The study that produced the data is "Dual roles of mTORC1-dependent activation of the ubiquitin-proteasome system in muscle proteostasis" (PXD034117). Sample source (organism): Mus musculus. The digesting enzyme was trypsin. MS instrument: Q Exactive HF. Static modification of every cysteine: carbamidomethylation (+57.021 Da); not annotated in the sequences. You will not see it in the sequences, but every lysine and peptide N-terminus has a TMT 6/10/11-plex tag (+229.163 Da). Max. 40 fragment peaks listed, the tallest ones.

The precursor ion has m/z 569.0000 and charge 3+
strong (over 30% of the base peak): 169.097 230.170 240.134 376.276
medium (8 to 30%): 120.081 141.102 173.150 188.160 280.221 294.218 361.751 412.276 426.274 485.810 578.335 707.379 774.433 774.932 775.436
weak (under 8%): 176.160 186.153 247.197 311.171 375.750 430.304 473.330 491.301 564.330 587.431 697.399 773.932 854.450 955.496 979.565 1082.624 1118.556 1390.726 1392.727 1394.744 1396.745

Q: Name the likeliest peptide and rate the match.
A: KYTFESDK - 99%

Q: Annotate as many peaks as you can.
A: y1 = 376.276; y2 = 491.301; y3 = 578.335; y4 = 707.379; y5 = 854.450; y6 = 955.496; y7 = 1118.556; b1 = 587.431; b1++ = 294.218; b2++ = 375.750; b3++ = 426.274; b5++ = 564.330; immonium F = 120.081; intact tag = 230.170